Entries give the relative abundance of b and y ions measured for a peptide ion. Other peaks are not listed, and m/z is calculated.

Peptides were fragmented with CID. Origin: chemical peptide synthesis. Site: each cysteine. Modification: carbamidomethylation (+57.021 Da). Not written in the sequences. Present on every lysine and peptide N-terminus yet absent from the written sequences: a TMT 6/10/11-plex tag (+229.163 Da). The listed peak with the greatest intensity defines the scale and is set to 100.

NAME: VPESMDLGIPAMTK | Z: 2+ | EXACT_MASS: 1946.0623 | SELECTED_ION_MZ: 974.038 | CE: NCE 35
Mass|Height|annotation
329.239|19|b1
376.276|6|y1
473.783|1|y7++
477.323|7|y2
555.334|6|b3
608.364|7|y3
642.366|3|b4
679.401|2|y4
773.406|3|b5
776.454|100|y5
809.923|5|y13++
888.433|35|b6
889.538|20|y6
946.559|18|y7
1001.518|7|b7
1058.539|16|b8
1059.643|37|y8
1171.623|39|b9
1174.670|6|y9
1305.711|3|y10
1339.713|3|b11
1392.743|7|y11
1470.753|2|b12
1571.801|2|b13
1618.838|49|y13

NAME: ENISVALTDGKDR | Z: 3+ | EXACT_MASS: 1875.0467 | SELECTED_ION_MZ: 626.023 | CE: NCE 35
Mass|Height|annotation
175.119|1|y1
352.716|79|y4++
359.213|5|b1
410.230|3|y5++
460.754|2|y6++
473.256|8|b2
517.296|3|y7++
552.814|4|y8++
586.340|8|b3
602.348|2|y9++
645.864|6|y10++
673.372|9|b4
702.406|4|y11++
704.425|9|y4
759.428|15|y12++
772.440|11|b5
793.961|3|b11++
819.452|4|y5
843.477|18|b6
851.475|100|b12++
920.500|5|y6
956.561|5|b7
1033.584|2|y7
1057.609|2|b8
1104.621|2|y8
1172.636|29|b9

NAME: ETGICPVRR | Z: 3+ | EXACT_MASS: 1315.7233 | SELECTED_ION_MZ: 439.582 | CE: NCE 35
Mass|Height|annotation
166.114|1|y2++
175.119|39|y1
215.648|1|y3++
264.174|25|y4++
331.220|11|y2
344.190|30|y5++
359.213|17|b1
400.732|7|y6++
429.242|10|y7++
460.260|5|b2
479.766|46|y8++
517.282|85|b3
527.341|56|y4
571.813|74|b8++
630.366|100|b4
687.372|6|y5
790.397|16|b5
986.518|3|b7

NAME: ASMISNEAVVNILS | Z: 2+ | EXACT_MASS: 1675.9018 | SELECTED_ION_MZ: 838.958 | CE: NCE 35
Mass|Height|annotation
301.207|15|b1
388.239|42|b2
519.280|53|b3
715.435|2|y7
1132.587|12|b9
1158.636|100|y11
1289.677|12|y12
1376.709|22|y13

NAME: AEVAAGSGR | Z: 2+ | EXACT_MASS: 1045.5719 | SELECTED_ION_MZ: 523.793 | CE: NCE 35
Mass|Height|annotation
175.119|18|y1
188.601|4|y4++
224.119|2|y5++
232.140|5|y2
301.207|26|b1
309.172|4|y7++
319.172|6|y3
373.693|3|y8++
376.194|15|y4
430.250|100|b2
447.231|29|y5
518.268|19|y6
529.318|26|b3
600.355|83|b4
617.337|72|y7
671.393|66|b5
728.414|46|b6
746.379|47|y8
815.446|32|b7
872.468|34|b8

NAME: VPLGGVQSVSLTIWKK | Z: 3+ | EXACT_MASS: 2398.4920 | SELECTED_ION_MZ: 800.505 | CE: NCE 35
Mass|Height|annotation
329.239|30|b1
367.270|2|y2++
376.276|20|y1
426.291|1|b2
460.310|8|y3++
516.852|3|y4++
539.375|5|b3
567.376|5|y5++
596.397|5|b4
623.918|3|y6++
653.418|11|b5
667.434|15|y7++
716.968|6|y8++
733.534|15|y2
752.487|14|b6
760.484|8|y9++
824.514|5|y10++
874.048|3|y11++
880.545|7|b7
902.558|8|y12++
919.613|27|y3
931.069|19|y13++
967.577|3|b8
987.611|4|y14++
1012.619|12|b15++
1032.697|10|y4
1036.138|100|y15++
1066.646|5|b9
1133.745|11|y5
1153.678|2|b10
1246.829|3|y6
1333.861|9|y7
1367.810|2|b12
1432.929|2|y8
1519.961|3|y9
1648.020|1|y10